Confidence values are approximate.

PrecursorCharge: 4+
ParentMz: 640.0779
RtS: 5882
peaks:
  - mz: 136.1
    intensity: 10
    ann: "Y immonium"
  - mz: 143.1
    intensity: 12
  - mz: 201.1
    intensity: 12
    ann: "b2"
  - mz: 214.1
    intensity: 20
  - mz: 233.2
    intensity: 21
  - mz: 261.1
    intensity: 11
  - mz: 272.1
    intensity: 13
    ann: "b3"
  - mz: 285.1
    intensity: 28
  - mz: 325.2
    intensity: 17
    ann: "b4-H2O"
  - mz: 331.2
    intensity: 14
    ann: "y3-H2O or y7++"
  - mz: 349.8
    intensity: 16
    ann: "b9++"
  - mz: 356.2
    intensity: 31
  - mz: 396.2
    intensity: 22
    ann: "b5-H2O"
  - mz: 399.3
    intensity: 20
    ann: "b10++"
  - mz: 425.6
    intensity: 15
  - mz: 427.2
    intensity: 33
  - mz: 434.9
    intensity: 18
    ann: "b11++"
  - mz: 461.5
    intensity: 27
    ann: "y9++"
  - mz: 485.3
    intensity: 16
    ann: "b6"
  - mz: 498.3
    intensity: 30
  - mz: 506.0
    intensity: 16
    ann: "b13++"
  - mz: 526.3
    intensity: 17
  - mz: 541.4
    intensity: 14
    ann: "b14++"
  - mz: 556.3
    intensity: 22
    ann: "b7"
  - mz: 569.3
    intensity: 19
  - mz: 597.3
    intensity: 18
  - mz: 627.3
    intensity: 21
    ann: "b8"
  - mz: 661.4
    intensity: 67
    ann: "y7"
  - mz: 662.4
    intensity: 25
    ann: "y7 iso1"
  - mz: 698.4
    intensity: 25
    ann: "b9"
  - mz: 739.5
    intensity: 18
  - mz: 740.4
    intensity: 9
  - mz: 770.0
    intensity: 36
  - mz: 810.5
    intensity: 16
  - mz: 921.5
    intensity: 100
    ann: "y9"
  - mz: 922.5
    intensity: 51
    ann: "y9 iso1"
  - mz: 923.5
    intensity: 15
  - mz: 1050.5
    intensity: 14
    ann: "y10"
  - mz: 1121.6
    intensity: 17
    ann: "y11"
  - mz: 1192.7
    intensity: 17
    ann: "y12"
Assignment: EAAAAAAAAVAAAAAAAAAAEPYPASGTTK
Confidence in the match: 90%
Monoisotopic mass: 2556.2820 Da
Precursor mass error: +0.2 ppm
Share of listed intensity explained: 62%
Source protein: RNA demethylase ALKBH5 (Alkbh5, Q3TSG4)
Taxon: Mus musculus
Order not shown by the fragments: E1-A2, P22-Y23, P24-K30

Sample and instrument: The sample was prepared from Mus musculus. Conditions of this sample: strain: TX1072 female embryonic stem cell line or derived clone; material: embryonic stem cell nuclear extract; extract: anti-FLAG immunoprecipitation, on-bead digest. The peptides result from digestion with trypsin. Run on Orbitrap Fusion, fragmented with HCD. MS2 resolution: low (0.5 m/z tolerance).